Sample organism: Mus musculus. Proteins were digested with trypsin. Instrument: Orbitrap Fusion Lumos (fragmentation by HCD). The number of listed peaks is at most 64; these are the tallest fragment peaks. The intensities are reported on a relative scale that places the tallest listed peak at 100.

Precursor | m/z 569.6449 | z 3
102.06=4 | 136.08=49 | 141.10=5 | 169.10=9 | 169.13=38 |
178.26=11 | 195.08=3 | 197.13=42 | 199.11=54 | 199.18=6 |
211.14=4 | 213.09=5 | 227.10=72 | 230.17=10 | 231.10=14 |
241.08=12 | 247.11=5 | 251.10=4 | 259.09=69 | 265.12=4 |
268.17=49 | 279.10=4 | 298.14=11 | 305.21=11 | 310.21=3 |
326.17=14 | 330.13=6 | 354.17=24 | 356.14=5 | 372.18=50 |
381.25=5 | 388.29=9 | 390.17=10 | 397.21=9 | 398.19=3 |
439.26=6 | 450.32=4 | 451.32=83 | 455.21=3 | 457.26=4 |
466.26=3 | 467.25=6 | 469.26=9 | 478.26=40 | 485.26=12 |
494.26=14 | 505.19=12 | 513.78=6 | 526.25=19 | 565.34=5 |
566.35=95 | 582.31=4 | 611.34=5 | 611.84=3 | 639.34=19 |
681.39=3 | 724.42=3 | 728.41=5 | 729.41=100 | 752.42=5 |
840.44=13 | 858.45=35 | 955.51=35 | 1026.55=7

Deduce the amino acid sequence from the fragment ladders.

Precursor m/z = 569.6449, charge = 3+, neutral mass = 1705.913 Da.

y series read C-terminus first; origin at water plus a proton (19.018):
y1 451.32: +432.30 = K(+304.21)
y2 566.35: +115.03 = D
y3 729.41: +163.06 = Y
y4 858.45: +129.04 = E
y5 955.51: +97.06 = P
y6 1026.55: +71.04 = A
Last y -> MH+ (whole peptide): 680.37 = a gap, not read here

b ions read from the N-terminal end; the starting point is a proton (1.007):
b2 259.09: +258.08 = perhaps E + E
b3 372.18: +113.09 = L/I
b4 485.26: +113.08 = L/I
b5 582.31: +97.05 = P
b6 681.39: +99.08 = V
b7 752.42: +71.03 = A

Partial sequence: [gap 258.08]LLPVAPEYDK(+304.21). I and L are not distinguished.

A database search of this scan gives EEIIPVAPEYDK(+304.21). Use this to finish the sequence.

- EE: calculated 258.085, observed 258.08
Calculated mass 1705.910 Da; observed 1705.913 Da.

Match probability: 99%
Peaks accounted for: y1+ at 451.32, y2+ at 566.35, y3+ at 729.41, y4+ at 858.45, y5+ at 955.51, y5++ at 478.26, y6+ at 1026.55, y6++ at 513.78, y8++ at 611.84, b2+ at 259.09, b3+ at 372.18, b4+ at 485.26, b5+ at 582.31, b6+ at 681.39, b7+ at 752.42, y4-H2O+ at 840.44, b2-H2O+ at 241.08, b3-H2O+ at 354.17, b4-H2O+ at 467.25, a1+ at 102.06, a2+ at 231.10, a4+ at 457.26, a7+ at 724.42, int(AP-CO) at 141.10, int(AP) at 169.10, int(PV-CO) at 169.13, int(PV) at 197.13, int(PE-CO) at 199.11, int(IP) at 211.14, int(PE) at 227.10, int(YD-CO) at 251.10, int(PVA) at 268.17, int(YD) at 279.10, int(APE) at 298.14, int(IPV) at 310.21, int(IPVA) at 381.25, int(PEY) at 390.17, int(VAPE) at 397.21, int(PVAPE) at 494.26, int(PEYD) at 505.19, Y immonium at 136.08, intact tag at 305.21